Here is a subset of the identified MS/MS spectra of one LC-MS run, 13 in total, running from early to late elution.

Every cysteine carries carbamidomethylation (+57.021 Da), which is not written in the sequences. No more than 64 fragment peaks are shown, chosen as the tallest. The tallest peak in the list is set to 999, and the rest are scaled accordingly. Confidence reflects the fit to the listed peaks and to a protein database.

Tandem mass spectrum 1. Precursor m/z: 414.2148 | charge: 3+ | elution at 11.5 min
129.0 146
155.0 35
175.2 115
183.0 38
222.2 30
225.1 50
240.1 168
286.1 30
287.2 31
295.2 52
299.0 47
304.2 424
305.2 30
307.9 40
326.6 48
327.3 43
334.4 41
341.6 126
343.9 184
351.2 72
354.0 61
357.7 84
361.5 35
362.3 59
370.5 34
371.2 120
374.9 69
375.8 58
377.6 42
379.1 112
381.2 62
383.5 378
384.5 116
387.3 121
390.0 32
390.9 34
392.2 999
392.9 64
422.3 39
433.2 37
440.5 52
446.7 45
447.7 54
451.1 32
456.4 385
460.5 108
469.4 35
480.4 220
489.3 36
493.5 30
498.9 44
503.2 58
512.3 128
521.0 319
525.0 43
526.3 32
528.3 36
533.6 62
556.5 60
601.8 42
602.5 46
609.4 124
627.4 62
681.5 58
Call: EAEKPPREER
Posterior probability: 99%
Labelled peaks:
* 175.2 = y1
* 304.2 = y2
* 433.2 = y3
* 343.9 = y5(2+)
* 392.2 = y6(2+)
* 456.4 = y7(2+)
* 521.0 = y8(2+)
* 371.2 = y9(3+)
* 460.5 = b8-H2O(2+)

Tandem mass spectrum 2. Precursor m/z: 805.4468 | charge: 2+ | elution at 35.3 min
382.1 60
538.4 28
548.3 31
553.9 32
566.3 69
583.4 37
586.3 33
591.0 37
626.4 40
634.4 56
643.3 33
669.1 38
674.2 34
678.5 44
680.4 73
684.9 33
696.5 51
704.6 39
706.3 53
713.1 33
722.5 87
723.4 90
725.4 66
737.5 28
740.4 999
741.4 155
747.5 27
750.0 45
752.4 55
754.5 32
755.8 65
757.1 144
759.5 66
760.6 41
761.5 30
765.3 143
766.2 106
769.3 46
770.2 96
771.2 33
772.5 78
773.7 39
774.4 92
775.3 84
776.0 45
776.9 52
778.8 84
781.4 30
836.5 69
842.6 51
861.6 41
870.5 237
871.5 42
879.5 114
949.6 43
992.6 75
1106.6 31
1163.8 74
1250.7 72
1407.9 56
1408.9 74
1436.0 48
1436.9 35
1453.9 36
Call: ALGTSGNLRPGPSGGLR
Posterior probability: 99%
Labelled peaks:
* 586.3 = y6
* 643.3 = y7
* 740.4 = y8
* 591.0 = y12(2+)
* 634.4 = y13(2+)
* 684.9 = y14(2+)
* 770.2 = y16(2+)
* 870.5 = b9
* 1436.0 = b16
* 626.4 = y7-NH3
* 722.5 = y8-H2O
* 723.4 = y8-NH3
* 879.5 = y9-NH3
* 992.6 = y10-NH3
* 1106.6 = y11-NH3
* 1250.7 = y13-NH3
* 949.6 = b10-H2O
* 741.4 = y8 iso1
* 871.5 = b9 iso1
* 1436.9 = b16 iso1

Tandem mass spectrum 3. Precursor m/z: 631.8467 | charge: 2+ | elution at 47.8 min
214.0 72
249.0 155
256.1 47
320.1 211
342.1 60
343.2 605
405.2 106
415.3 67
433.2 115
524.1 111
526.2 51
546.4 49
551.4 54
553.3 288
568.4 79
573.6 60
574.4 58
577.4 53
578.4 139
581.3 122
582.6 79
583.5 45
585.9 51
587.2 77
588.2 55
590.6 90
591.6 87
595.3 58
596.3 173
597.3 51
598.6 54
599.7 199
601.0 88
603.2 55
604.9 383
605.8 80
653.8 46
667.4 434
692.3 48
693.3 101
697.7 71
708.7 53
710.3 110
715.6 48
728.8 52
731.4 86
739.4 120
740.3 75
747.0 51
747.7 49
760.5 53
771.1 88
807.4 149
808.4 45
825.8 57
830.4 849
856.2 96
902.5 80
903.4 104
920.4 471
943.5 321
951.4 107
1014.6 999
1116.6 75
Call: TM(+15.99)ALYNPIPVK
Posterior probability: 99%
Labelled peaks:
* 343.2 = y3
* 553.3 = y5
* 667.4 = y6
* 830.4 = y7
* 943.5 = y8
* 1014.6 = y9
* 581.3 = y10(2+)
* 249.0 = b2
* 320.1 = b3
* 433.2 = b4
* 596.3 = b5
* 710.3 = b6
* 807.4 = b7
* 920.4 = b8
* 1116.6 = b10
* 415.3 = b4-H2O
* 692.3 = b6-H2O
* 693.3 = b6-NH3
* 902.5 = b8-H2O
* 903.4 = b8-NH3
* 405.2 = a4
* 597.3 = b5 iso1
* 808.4 = b7 iso1

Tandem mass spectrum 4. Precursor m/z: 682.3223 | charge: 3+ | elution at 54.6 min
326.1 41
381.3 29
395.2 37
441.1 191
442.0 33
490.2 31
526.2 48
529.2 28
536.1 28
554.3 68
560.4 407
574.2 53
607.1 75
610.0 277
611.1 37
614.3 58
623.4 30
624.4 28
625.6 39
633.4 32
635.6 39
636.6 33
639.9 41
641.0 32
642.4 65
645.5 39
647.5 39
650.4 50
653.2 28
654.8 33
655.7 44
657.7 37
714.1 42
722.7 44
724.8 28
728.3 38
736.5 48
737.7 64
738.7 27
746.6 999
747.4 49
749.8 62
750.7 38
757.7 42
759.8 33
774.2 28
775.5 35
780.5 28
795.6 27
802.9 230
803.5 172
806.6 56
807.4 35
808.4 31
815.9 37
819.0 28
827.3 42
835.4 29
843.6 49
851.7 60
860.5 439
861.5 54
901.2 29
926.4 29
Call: (-17.03)-QDVDLCLVSSCEFKHPK
Posterior probability: 99%
Labelled peaks:
* 381.3 = y3
* 560.4 = y9(2+)
* 610.0 = y10(2+)
* 746.6 = y12(2+)
* 802.9 = y13(2+)
* 860.5 = y14(2+)
* 326.1 = b3
* 441.1 = b4
* 554.3 = b5
* 827.3 = b7
* 926.4 = b8
* 442.0 = b4 iso1

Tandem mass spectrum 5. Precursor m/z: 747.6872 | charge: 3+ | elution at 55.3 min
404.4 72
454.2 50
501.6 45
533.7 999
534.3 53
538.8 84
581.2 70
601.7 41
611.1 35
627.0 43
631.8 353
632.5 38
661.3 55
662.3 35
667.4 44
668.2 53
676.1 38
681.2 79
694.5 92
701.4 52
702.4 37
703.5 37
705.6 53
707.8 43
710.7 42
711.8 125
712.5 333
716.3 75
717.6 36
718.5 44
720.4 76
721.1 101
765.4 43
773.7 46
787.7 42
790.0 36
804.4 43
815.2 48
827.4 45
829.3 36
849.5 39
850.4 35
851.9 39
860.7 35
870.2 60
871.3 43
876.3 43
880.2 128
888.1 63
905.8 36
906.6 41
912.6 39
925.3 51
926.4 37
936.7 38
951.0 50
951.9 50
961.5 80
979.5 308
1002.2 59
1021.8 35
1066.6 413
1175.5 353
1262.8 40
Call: YSAAQEDDVPVPGM(+15.99)AISFEAK
Posterior probability: 90%
Labelled peaks:
* 581.2 = y5
* 694.5 = y6
* 1066.6 = y10
* 533.7 = y10(2+)
* 1262.8 = y12
* 631.8 = y12(2+)
* 880.2 = b8
* 979.5 = b9
* 538.8 = b10(2+)
* 1175.5 = b11

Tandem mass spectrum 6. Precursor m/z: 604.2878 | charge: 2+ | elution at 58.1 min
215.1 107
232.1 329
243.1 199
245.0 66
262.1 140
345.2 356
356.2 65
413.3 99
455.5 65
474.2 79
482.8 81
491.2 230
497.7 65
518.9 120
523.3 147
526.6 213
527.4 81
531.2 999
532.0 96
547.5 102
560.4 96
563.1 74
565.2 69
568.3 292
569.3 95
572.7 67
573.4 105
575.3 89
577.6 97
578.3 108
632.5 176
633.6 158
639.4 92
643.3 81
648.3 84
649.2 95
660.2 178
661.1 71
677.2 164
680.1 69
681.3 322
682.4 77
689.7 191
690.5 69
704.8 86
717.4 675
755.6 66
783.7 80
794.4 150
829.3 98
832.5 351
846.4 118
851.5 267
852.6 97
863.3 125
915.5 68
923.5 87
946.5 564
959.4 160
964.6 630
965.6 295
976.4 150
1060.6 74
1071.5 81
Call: FNNDWWIGR
Posterior probability: 99%
Labelled peaks:
* 232.1 = y2
* 345.2 = y3
* 531.2 = y4
* 717.4 = y5
* 832.5 = y6
* 946.5 = y7
* 1060.6 = y8
* 262.1 = b2
* 491.2 = b4
* 677.2 = b5
* 863.3 = b6
* 976.4 = b7
* 215.1 = y2-NH3
* 245.0 = b2-NH3
* 474.2 = b4-NH3
* 660.2 = b5-NH3
* 846.4 = b6-NH3
* 959.4 = b7-NH3
* 649.2 = a5
* 532.0 = y4 iso1
* 661.1 = b5-NH3 iso1

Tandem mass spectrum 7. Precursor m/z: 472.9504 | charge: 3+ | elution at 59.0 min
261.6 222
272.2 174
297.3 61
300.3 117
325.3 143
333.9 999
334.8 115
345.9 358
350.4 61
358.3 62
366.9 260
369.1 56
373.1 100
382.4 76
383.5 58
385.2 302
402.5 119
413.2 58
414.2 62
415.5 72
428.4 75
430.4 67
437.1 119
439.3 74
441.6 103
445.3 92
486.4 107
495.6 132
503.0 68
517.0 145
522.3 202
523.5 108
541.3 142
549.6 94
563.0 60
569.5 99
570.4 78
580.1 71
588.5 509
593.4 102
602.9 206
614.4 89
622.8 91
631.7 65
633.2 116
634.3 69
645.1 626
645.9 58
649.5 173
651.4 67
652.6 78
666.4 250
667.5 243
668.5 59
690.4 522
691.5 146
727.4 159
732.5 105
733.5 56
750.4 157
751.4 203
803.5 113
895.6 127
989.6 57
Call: KLWWLPAHLPR
Posterior probability: 99%
Labelled peaks:
* 272.2 = y2
* 385.2 = y3
* 522.3 = y4
* 593.4 = y5
* 297.3 = y5(2+)
* 690.4 = y6
* 345.9 = y6(2+)
* 803.5 = y7
* 402.5 = y7(2+)
* 989.6 = y8
* 495.6 = y8(2+)
* 588.5 = y9(2+)
* 645.1 = y10(2+)
* 428.4 = b3
* 614.4 = b4
* 727.4 = b5
* 895.6 = b7
* 517.0 = b8(2+)
* 439.3 = b7-H2O(2+)
* 691.5 = y6 iso1

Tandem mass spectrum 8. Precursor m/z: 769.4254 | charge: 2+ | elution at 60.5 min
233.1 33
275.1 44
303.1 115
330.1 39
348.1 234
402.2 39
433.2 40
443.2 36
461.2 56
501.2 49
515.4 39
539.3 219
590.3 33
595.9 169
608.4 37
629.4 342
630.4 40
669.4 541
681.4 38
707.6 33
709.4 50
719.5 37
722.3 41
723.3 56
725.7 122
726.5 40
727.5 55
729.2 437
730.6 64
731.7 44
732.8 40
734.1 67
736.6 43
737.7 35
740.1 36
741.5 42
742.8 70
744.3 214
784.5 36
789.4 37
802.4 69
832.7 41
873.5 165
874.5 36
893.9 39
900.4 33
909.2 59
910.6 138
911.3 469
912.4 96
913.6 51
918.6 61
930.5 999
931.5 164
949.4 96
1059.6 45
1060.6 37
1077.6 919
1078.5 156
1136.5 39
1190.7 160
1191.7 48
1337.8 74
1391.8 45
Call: SLFIFGEDNIVRK
Posterior probability: 99%
Labelled peaks:
* 303.1 = y2
* 402.2 = y3
* 515.4 = y4
* 629.4 = y5
* 744.3 = y6
* 873.5 = y7
* 930.5 = y8
* 1077.6 = y9
* 539.3 = y9(2+)
* 1190.7 = y10
* 595.9 = y10(2+)
* 1337.8 = y11
* 669.4 = y11(2+)
* 348.1 = b3
* 461.2 = b4
* 608.4 = b5
* 1136.5 = b10
* 1391.8 = b12
* 727.5 = y6-NH3
* 1059.6 = y9-H2O
* 330.1 = b3-H2O
* 443.2 = b4-H2O
* 590.3 = b5-H2O
* 433.2 = a4
* 630.4 = y5 iso1
* 874.5 = y7 iso1
* 931.5 = y8 iso1
* 1078.5 = y9 iso1
* 1191.7 = y10 iso1

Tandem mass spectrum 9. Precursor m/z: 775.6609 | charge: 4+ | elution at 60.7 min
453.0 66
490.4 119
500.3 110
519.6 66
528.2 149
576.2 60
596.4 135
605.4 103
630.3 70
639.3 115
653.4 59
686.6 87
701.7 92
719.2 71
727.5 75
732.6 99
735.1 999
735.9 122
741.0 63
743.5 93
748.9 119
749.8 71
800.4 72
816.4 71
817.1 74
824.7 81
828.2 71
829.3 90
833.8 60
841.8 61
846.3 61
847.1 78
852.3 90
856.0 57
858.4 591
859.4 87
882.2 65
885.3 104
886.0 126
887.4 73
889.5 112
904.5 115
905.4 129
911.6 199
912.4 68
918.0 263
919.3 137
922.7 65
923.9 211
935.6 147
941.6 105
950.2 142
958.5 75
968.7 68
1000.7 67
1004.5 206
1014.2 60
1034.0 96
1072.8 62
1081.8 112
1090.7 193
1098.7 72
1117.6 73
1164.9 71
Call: LFAPVPFPSGSTEDVSPGGGPAQPPPLPQKK
Posterior probability: 90%
Labelled peaks:
* 500.3 = y4
* 904.5 = y8
* 686.6 = y14(2+)
* 735.1 = y15(2+)
* 490.4 = y15(3+)
* 886.0 = y18(2+)
* 950.2 = y19(2+)
* 1000.7 = y20(2+)
* 858.4 = y26(3+)
* 528.2 = b5
* 816.4 = b16(2+)
* 1098.7 = b23(2+)

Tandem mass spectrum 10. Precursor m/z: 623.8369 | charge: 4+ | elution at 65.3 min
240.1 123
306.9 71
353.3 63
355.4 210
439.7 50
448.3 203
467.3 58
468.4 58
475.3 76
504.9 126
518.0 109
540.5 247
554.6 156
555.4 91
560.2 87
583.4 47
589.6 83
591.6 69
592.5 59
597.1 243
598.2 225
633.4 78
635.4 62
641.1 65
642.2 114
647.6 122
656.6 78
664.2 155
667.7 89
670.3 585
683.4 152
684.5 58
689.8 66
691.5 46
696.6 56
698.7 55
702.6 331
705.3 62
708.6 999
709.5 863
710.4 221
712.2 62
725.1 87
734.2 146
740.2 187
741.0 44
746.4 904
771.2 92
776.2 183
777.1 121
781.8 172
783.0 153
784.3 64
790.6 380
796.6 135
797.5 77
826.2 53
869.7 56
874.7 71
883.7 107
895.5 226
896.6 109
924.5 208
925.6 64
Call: QQLDSELQKETLAIWPHLSQK
Posterior probability: 99%
Labelled peaks:
* 475.3 = y4
* 355.4 = y6(2+)
* 895.5 = y7
* 448.3 = y7(2+)
* 504.9 = y8(2+)
* 540.5 = y9(2+)
* 597.1 = y10(2+)
* 647.6 = y11(2+)
* 776.2 = y13(2+)
* 670.3 = y17(3+)
* 708.6 = y18(3+)
* 746.4 = y19(3+)
* 240.1 = b2-NH3
* 353.3 = b3-NH3
* 467.3 = b4-H2O
* 683.4 = b6-H2O
* 924.5 = b8-H2O
* 790.6 = b14-H2O(2+)
* 740.2 = b19(3+) or y19-H2O(3+)
* 684.5 = b6-H2O iso1
* 925.6 = b8-H2O iso1

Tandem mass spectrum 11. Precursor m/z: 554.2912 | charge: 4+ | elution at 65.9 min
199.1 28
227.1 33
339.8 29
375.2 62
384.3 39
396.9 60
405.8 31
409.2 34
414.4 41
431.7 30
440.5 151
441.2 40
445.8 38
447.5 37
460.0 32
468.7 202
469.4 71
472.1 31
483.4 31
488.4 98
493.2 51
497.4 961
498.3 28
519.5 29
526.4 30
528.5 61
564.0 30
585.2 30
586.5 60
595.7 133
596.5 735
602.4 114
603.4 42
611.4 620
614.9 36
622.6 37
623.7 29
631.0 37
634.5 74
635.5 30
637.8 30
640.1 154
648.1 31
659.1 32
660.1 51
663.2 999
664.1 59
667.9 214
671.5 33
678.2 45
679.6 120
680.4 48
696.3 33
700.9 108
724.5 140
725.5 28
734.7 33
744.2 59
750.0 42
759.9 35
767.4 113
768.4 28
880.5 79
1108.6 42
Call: HCLALTALLDLGGSPNYKDR
Posterior probability: 99%
Labelled peaks:
* 468.7 = y8(2+)
* 667.9 = y12(2+)
* 724.5 = y13(2+)
* 759.9 = y14(2+)
* 696.3 = b6
* 767.4 = b7
* 880.5 = b8
* 1108.6 = b10
* 640.1 = b12(2+)
* 440.5 = y7(2+) or b8(2+)
* 488.4 = b9-H2O(2+) or y9-H2O(2+)
* 497.4 = b9(2+) or y9(2+)
* 611.4 = y11(2+) or b11(2+)
* 768.4 = b7 iso1

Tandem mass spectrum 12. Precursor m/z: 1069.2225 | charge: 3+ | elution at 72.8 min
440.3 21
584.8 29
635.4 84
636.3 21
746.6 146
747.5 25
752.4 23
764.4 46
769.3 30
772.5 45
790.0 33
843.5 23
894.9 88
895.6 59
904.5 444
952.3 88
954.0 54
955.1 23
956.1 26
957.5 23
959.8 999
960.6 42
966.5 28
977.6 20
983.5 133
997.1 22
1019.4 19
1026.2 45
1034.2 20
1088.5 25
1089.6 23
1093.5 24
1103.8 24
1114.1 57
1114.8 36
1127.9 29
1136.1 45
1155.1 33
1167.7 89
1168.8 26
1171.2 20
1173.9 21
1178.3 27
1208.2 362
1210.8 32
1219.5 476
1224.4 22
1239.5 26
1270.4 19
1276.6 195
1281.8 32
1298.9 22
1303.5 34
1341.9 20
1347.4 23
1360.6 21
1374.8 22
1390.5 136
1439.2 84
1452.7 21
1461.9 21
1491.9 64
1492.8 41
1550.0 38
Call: EEAPPMNPLNPLNPLSPLNPLNAHPSLYR
Posterior probability: 99%
Labelled peaks:
* 635.4 = y5
* 772.5 = y6
* 843.5 = y7
* 957.5 = y8
* 1167.7 = y10
* 1281.8 = y11
* 1491.9 = y13
* 746.6 = y13(2+)
* 790.0 = y14(2+)
* 952.3 = y17(2+)
* 1114.1 = y20(2+)
* 1219.5 = y22(2+)
* 1276.6 = y23(2+)
* 1341.9 = y24(2+)
* 1390.5 = y25(2+)
* 1439.2 = y26(2+)
* 959.8 = y26(3+)
* 983.5 = y27(3+)
* 769.3 = b7
* 1093.5 = b10
* 752.4 = b7-NH3
* 894.9 = y16(2+) or y24(3+)
* 636.3 = y5 iso1
* 1168.8 = y10 iso1
* 1492.8 = y13 iso1

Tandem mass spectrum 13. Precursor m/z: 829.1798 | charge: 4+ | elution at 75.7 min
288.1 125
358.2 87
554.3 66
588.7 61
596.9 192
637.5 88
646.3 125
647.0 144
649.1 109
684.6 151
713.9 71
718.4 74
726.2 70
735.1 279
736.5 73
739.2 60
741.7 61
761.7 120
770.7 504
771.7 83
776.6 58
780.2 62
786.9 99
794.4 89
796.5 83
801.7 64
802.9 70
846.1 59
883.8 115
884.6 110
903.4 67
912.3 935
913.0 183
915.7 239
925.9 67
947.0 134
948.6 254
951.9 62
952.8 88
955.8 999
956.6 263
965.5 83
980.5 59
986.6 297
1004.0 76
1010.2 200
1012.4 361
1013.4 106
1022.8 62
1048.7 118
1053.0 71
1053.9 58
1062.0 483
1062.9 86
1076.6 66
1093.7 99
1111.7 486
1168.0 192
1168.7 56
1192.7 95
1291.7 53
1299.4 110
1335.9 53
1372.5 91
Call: NGWNVM(+15.99)DFIVVLSGILATAGTHFNTHVDLR
Posterior probability: 99%
Labelled peaks:
* 288.1 = y2
* 649.1 = y11(2+)
* 684.6 = y12(2+)
* 770.7 = y14(2+)
* 883.8 = y16(2+)
* 912.3 = y17(2+)
* 955.8 = y18(2+)
* 1012.4 = y19(2+)
* 1062.0 = y20(2+)
* 1168.0 = y22(2+)
* 1372.5 = y25(2+)
* 358.2 = b3
* 718.4 = b6
* 980.5 = b8
* 1093.7 = b9
* 1192.7 = b10
* 596.9 = b10(2+)
* 1291.7 = b11
* 554.3 = b5-NH3
* 1076.6 = b9-NH3

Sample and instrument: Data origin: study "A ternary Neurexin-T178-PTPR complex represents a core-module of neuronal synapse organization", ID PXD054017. The study covers Mus musculus and Rattus norvegicus. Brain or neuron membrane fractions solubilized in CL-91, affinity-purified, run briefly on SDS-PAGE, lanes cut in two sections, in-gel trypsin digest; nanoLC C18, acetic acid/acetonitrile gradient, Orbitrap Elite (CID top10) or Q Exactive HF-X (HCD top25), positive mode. Sample conditions: material: brain membrane fraction; treatment: affinity purification with anti-CAC1E; method: Orbitrap Elite, CID top10. Proteolytic enzyme: trypsin. The method of fragmentation was CID. Fragment masses are of low resolution, good to about 0.5 m/z.